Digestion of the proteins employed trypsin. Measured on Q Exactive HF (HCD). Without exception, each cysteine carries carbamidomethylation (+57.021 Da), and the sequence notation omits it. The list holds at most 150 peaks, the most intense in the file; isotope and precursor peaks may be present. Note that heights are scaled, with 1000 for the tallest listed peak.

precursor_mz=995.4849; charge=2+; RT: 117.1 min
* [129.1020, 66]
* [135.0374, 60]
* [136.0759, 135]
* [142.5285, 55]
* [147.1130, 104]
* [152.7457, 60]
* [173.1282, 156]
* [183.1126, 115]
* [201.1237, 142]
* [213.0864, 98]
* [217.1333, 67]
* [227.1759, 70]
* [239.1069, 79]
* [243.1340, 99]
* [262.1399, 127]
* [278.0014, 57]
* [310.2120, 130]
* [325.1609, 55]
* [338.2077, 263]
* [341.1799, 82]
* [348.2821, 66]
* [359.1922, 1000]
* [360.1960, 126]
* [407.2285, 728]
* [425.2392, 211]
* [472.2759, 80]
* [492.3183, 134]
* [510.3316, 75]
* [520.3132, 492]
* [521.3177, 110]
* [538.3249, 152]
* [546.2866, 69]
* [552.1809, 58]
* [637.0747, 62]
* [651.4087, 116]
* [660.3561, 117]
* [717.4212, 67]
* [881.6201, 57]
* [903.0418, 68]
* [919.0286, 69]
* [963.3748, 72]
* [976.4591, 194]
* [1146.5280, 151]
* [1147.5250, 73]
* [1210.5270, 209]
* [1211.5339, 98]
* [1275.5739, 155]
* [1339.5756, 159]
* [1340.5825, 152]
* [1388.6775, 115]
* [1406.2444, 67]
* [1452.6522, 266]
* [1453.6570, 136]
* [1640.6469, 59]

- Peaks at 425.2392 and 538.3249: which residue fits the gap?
  Gap 113.0857: leucine or isoleucine (L/I), residue mass 113.0841.

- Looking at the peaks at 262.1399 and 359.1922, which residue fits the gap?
  The spacing of 97.0523 matches proline (P), whose residue mass is 97.0528.

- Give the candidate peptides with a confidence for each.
  * (pyro)-QIISILESM(ox)SNDTSLPDK - 99%

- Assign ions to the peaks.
  129.1020 [y1-H2O] | 147.1130 [y1] | 173.1282 [internal IS-CO] | 183.1126 [internal IS-H2O] | 201.1237 [internal IS] | 213.0864 [internal PD] | 227.1759 [internal II] | 243.1340 [internal LE] | 262.1399 [y2] | 310.2120 [a3] | 338.2077 [b3] | 341.1799 [y3-H2O] | 359.1922 [y3] | 360.1960 [y3 M+1] | 407.2285 [b4-H2O] | 425.2392 [b4] | 472.2759 [y4] | 510.3316 [a5] | 520.3132 [b5-H2O] | 521.3177 [b5-H2O M+1] | 538.3249 [b5] | 651.4087 [b6] | 660.3561 [y6] | 976.4591 [y9] | 1146.5280 [y11-CH4SO] | 1147.5250 [y11-CH4SO M+1] | 1210.5270 [y11] | 1211.5339 [y11 M+1] | 1275.5739 [y12-CH4SO] | 1339.5756 [y12] | 1340.5825 [y12 M+1] | 1452.6522 [y13] | 1453.6570 [y13 M+1]

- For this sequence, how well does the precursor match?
  Theoretical m/z = 995.4879, thus error = -3.0 ppm.

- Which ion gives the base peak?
  What appears at m/z 359.1922 is y3, namely the last 3 residues (PDK), charge 1+.

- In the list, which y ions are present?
  y1, y2, y3, y4, y6, y9, y11, y12 and y13.